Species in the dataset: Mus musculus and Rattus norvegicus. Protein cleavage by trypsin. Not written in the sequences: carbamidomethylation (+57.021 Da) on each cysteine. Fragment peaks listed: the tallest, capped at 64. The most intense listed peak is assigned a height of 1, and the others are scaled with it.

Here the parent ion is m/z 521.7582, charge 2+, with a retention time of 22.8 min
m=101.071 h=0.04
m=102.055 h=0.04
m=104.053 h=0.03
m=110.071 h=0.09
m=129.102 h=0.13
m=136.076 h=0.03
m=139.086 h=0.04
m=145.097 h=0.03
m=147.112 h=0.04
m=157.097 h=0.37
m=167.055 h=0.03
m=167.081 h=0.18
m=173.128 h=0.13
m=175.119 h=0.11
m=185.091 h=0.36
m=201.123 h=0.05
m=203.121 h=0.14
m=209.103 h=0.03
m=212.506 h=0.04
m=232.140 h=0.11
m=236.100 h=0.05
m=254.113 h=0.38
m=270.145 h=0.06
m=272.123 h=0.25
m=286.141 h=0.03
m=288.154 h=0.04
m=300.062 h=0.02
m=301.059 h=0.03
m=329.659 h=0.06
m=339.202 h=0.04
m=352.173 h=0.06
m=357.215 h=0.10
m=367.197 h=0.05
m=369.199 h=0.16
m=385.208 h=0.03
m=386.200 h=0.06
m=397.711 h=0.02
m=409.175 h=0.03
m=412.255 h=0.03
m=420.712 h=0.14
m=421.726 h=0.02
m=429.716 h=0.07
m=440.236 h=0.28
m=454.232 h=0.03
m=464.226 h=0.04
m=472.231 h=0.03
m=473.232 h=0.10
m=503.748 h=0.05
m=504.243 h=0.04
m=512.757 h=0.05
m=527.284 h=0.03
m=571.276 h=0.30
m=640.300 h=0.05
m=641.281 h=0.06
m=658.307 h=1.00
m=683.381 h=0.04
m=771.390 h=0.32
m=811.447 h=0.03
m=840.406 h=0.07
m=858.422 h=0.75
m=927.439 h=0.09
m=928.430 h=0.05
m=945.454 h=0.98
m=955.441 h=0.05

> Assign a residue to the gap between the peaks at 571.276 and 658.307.
The distance between the peaks is 87.031, which fits the residue mass of serine (S), 87.032.

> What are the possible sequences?
PSSLSMAHGR [high, 99%]

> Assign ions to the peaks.
imm. M at 104.053 | imm. H at 110.071 | a2 at 157.097 | b2-H2O at 167.081 | int(SL-CO) at 173.128 | y1 at 175.119 | b2 at 185.091 | int(SL) at 201.123 | int(AH) at 209.103 | y2 at 232.140 | b3-H2O at 254.113 | int(SSL-H2O) at 270.145 | b3 at 272.123 | y5 2+ at 286.141 | int(SSL) at 288.154 | y6 2+ at 329.659 | y3-NH3 at 352.173 | a4 at 357.215 | b4-H2O at 367.197 | y3 at 369.199 | b4 at 385.208 | y7 2+ at 386.200 | y8-H2O 2+ at 420.712 | y8 2+ at 429.716 | y4 at 440.236 | b5-H2O at 454.232 | y9-H2O 2+ at 464.226 | y9 2+ at 473.232 | parent-H2O 2+ at 512.757 | y5 at 571.276 | y6-H2O at 640.300 | y6-NH3 at 641.281 | y6 at 658.307 | y7 at 771.390 | y8-H2O at 840.406 | y8 at 858.422 | y9-H2O at 927.439 | y9-NH3 at 928.430 | y9 at 945.454

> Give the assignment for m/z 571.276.
m/z 571.276 is due to y5, that is, the last 5 residues (MAHGR), charge 1+.